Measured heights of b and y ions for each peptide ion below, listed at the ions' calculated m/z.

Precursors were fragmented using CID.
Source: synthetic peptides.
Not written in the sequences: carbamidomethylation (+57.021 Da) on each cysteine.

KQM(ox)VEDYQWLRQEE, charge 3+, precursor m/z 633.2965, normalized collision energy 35
277.103	4	y2
374.171	2	b6++
404.196	2	b3
405.162	11	y3
430.717	11	y6++
455.702	5	b7++
494.746	8	y7++
503.265	7	b4
519.732	32	b8++
561.263	26	y4
576.278	8	y8++
612.771	32	b9++
669.313	22	b10++
674.347	14	y5
698.312	1	y10++
747.334	35	b6
747.364	35	b11++
747.847	35	y11++
811.393	25	b12++
821.364	3	y12++
860.426	18	y6
875.914	100	b13++
885.394	4	y13++
910.398	9	b7
988.485	7	y7
1038.456	7	b8
1151.548	1	y8
1224.535	1	b9

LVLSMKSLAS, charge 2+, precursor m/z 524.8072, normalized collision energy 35
177.087	4	y2
213.160	33	b2
253.153	1	y5++
290.171	1	y3
326.244	11	b3
362.189	1	y7++
377.203	1	y4
380.225	1	b7++
413.276	10	b4
418.731	15	y8++
436.767	1	b8++
468.265	3	y9++
472.286	14	b9++
505.298	11	y5
544.316	6	b5
636.339	14	y6
672.411	3	b6
723.371	37	y7
759.443	2	b7
836.455	100	y8
872.527	16	b8
935.523	1	y9
943.565	17	b9

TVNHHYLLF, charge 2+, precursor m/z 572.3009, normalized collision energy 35
166.086	1	y1
201.123	1	b2
279.170	10	y2
295.146	1	b5++
315.166	1	b3
346.692	1	y5++
376.677	3	b6++
392.254	1	y3
415.221	1	y6++
433.219	42	b7++
452.225	1	b4
472.243	5	y7++
489.761	100	b8++
521.777	1	y8++
555.318	2	y4
589.284	3	b5
692.377	1	y5
752.347	5	b6
829.436	1	y6
865.432	23	b7
943.478	4	y7
978.516	4	b8
1042.547	1	y8

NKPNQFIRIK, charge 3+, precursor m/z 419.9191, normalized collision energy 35
147.113	2	y1
170.603	1	b3++
208.653	2	y3++
227.624	4	b4++
243.145	6	b2
260.197	2	y2
265.195	2	y4++
291.653	5	b5++
338.729	5	y5++
340.198	3	b3
365.188	2	b6++
402.758	9	y6++
416.298	1	y3
454.241	2	b4
499.780	12	b8++
508.306	100	y8++
529.382	27	y4
556.322	12	b9++
572.353	8	y9++
582.299	9	b5
676.450	13	y5
729.368	1	b6
804.509	1	y6
918.552	1	y7
1015.605	1	y8

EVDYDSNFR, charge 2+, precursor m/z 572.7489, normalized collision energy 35
175.119	4	y1
229.118	5	b2
262.135	1	y4++
322.187	24	y2
344.145	2	b3
401.180	6	y6++
436.230	17	y3
458.693	33	y7++
507.209	5	b4
508.228	2	y8++
523.262	52	y4
622.235	5	b5
638.289	100	y5
709.268	1	b6
801.353	22	y6
823.310	2	b7
916.380	40	y7
970.379	1	b8
1015.448	1	y8

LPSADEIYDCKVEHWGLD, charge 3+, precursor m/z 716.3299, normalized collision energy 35
211.144	3	b2
247.129	2	y2
298.176	1	b3
304.150	1	y3
314.148	1	y5++
369.213	1	b4
428.203	1	y7++
484.240	4	b5
490.230	9	y4
492.251	4	y8++
572.266	47	y9++
613.283	6	b6
627.289	10	y5
646.795	5	b11++
696.329	6	b12++
726.367	13	b7
756.331	6	y6
760.851	3	b13++
767.853	13	y12++
829.380	24	b14++
832.375	12	y13++
855.400	9	y7
889.430	14	b8
889.888	14	y14++
922.420	5	b15++
925.407	18	y15++
950.930	9	b16++
968.923	100	y16++
983.495	3	y8
1004.457	15	b9
1007.472	7	b17++
1017.449	39	y17++
1143.525	3	y9
1164.488	1	b10
1258.552	1	y10
1292.583	1	b11
1391.651	1	b12
1421.615	1	y11
1520.694	1	b13
1534.699	1	y12

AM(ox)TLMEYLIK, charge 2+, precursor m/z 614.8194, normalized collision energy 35
219.080	16	b2
260.197	8	y2
320.127	17	b3
333.197	4	y5++
373.281	8	y3
433.212	11	b4
455.259	2	y7++
505.783	1	y8++
536.344	18	y4
564.252	9	b5
579.301	6	y9++
665.387	25	y5
693.295	6	b6
796.427	59	y6
856.358	4	b7
909.511	39	y7
969.442	10	b8
1010.559	100	y8
1082.526	21	b9
1157.594	1	y9

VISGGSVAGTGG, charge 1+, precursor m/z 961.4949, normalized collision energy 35
291.130	1	y4
357.213	2	b4
362.167	6	y5
414.235	2	b5
461.235	11	y6
501.267	8	b6
548.267	7	y7
600.335	65	b7
605.289	7	y8
662.310	21	y9
671.372	92	b8
728.394	29	b9
749.342	68	y10
829.441	86	b10
862.427	7	y11
886.463	100	b11

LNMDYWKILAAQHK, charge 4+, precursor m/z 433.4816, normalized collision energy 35
138.082	1	y3+++
147.113	2	y1
185.440	1	y5+++
223.134	1	y6+++
228.134	13	b2
242.137	3	y4++
277.656	3	y5++
284.172	9	y2
303.527	1	y8+++
334.198	4	y6++
359.175	1	b3
365.554	1	y9+++
390.740	7	y7++
412.230	5	y3
419.908	21	y10+++
454.787	2	y8++
458.251	11	y11+++
474.202	3	b4
476.223	3	b7++
483.267	6	y4
501.931	88	y12+++
532.765	2	b8++
539.945	100	y13+++
547.827	5	y9++
554.305	9	y5
589.307	1	b9++
624.826	1	b10++
629.359	10	y10++
637.265	1	b5
660.344	1	b11++
667.389	3	y6
686.872	24	y11++
724.374	1	b12++
752.392	3	y12++
780.473	1	y7
792.903	1	b13++
809.414	1	y13++
823.344	1	b6
908.568	1	y8
951.439	1	b7
1064.523	1	b8
1248.645	1	b10